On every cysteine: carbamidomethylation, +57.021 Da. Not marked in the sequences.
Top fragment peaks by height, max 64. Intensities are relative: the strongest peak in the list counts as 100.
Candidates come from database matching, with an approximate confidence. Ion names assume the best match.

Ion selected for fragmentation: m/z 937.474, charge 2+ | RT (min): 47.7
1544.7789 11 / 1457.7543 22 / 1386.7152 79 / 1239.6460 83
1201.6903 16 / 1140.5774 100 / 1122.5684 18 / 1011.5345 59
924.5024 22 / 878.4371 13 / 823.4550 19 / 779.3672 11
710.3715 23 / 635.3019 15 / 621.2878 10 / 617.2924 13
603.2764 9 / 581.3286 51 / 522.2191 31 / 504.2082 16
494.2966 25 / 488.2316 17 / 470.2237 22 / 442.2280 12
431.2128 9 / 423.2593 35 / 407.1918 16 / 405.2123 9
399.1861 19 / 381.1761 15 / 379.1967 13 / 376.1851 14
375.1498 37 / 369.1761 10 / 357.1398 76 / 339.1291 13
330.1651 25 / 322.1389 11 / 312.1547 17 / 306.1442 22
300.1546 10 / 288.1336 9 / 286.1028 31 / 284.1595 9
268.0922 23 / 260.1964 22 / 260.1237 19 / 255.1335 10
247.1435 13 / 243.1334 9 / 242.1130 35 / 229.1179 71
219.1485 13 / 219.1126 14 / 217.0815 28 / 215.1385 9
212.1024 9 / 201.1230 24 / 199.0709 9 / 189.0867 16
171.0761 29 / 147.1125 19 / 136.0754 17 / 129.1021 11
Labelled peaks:
- 147.11: y1
- 260.20: y2
- 423.26: y3
- 494.30: y4
- 581.33: y5
- 710.37: y6
- 823.46: y7
- 924.50: y8
- 1011.53: y9
- 1140.58: y10
- 1239.65: y11
- 1386.72: y12
- 1457.75: y13
- 1544.78: y14
- 229.12: b2
- 330.17: b3
- 488.23: b5
- 635.30: b6
- 129.10: y1-18
- 1122.57: y10-18
- 312.15: b3-18
- 399.19: b4-18
- 470.22: b5-18
- 617.29: b6-18
- 201.12: a2
- 171.08: int(TS-18)
- 189.09: int(TS)
- 199.07: int(DT-18)
- 215.14: int(TL)
- 217.08: int(DT)
- 219.11: int(AF)
- 219.15: int(FV-28)
- 242.11: int(TSA-18)
- 243.13: int(LQ[Deamidated])
- 247.14: int(FV)
- 260.12: int(TSA)
- 288.13: int(SAF-18)
- 306.14: int(SAF)
- 322.14: int(SAY)
- 375.15: int(DTSA)
- 376.19: int(FVE)
- 405.21: int(SAFV)
- 407.19: int(TSAF)
- 431.21: int(ESTL)
- 136.08: immonium Y
Interpretation: IDTSAFVESTLQ[Deamidated]SAYIK 0.99
Formula: C84H132N18O30; Theoretical neutral mass: 1872.9357 Da; Explained intensity: 78%; Bond coverage: 15 of 16; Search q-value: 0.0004; From protein: Extracellular solute-binding protein family 1 (Cthe_1020, A3DE73); Residues: 134-150; Taxon: Acetivibrio thermocellus; Observed mass: 1872.933 Da; Stretches of unproven order: I1-D2

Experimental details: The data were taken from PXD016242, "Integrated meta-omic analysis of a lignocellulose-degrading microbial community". Recorded for this sample: organism: SEM1b microbial consortium (Ruminiclostridium thermocellum, Coprothermobacter proteolyticus, Methanothermobacter thermautotrophicus and others); material: cells from culture; medium: spruce cellulose medium; time: 13 h. Proteolysis: trypsin. Fragment spectra were generated by HCD and measured on Q Exactive.